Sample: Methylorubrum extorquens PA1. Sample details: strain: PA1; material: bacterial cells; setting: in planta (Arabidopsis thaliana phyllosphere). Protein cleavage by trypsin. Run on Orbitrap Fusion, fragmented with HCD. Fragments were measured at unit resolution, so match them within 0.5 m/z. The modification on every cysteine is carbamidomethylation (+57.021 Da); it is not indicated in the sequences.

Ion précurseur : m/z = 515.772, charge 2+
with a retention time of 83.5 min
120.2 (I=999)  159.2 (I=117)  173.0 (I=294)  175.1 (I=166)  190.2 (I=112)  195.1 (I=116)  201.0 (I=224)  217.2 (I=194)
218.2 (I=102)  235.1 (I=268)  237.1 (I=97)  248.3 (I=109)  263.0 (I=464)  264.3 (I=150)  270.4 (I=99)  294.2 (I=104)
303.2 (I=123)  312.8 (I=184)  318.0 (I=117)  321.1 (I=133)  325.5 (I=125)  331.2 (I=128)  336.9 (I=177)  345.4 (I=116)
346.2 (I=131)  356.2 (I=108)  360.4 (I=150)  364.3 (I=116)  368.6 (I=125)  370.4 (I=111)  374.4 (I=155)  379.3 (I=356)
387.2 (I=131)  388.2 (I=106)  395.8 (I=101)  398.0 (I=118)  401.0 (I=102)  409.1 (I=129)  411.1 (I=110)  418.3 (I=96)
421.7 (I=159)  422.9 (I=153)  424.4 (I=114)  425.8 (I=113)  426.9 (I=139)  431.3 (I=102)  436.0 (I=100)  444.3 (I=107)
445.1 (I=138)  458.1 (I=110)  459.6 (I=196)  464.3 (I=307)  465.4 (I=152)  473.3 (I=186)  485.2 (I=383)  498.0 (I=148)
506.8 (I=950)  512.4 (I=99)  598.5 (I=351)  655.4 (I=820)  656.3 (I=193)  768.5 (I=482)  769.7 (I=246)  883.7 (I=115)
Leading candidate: FDLGLFYR
Probability: 0.99
Could also be: none found
Modified residues: none
Elemental formula: C51H71N11O12
Cleavages seen: 6 of 7
Neutral mass: 1029.529 Da
Order not shown by the fragments: F6-Y7
Labelled peaks:
120.2 (I=999) [?]  159.2 (I=117) [?]  173.0 (I=294) [?]  175.1 (I=166) [y1]  190.2 (I=112) [?]  195.1 (I=116) [?]  201.0 (I=224) [?]  217.2 (I=194) [?]
218.2 (I=102) [?]  235.1 (I=268) [a2]  237.1 (I=97) [?]  248.3 (I=109) [?]  263.0 (I=464) [b2]  264.3 (I=150) [?]  270.4 (I=99) [?]  294.2 (I=104) [?]
303.2 (I=123) [?]  312.8 (I=184) [?]  318.0 (I=117) [?]  321.1 (I=133) [y2-NH3]  325.5 (I=125) [?]  331.2 (I=128) [?]  336.9 (I=177) [?]  345.4 (I=116) [?]
346.2 (I=131) [?]  356.2 (I=108) [?]  360.4 (I=150) [?]  364.3 (I=116) [?]  368.6 (I=125) [?]  370.4 (I=111) [?]  374.4 (I=155) [?]  379.3 (I=356) [?]
387.2 (I=131) [?]  388.2 (I=106) [?]  395.8 (I=101) [?]  398.0 (I=118) [?]  401.0 (I=102) [?]  409.1 (I=129) [?]  411.1 (I=110) [?]  418.3 (I=96) [?]
421.7 (I=159) [?]  422.9 (I=153) [?]  424.4 (I=114) [?]  425.8 (I=113) [?]  426.9 (I=139) [?]  431.3 (I=102) [?]  436.0 (I=100) [?]  444.3 (I=107) [?]
445.1 (I=138) [?]  458.1 (I=110) [?]  459.6 (I=196) [?]  464.3 (I=307) [?]  465.4 (I=152) [?]  473.3 (I=186) [?]  485.2 (I=383) [y3]  498.0 (I=148) [?]
506.8 (I=950) [prec-H2O²⁺]  512.4 (I=99) [?]  598.5 (I=351) [y4]  655.4 (I=820) [y5]  656.3 (I=193) [y5 13C]  768.5 (I=482) [y6]  769.7 (I=246) [y6 13C]  883.7 (I=115) [y7]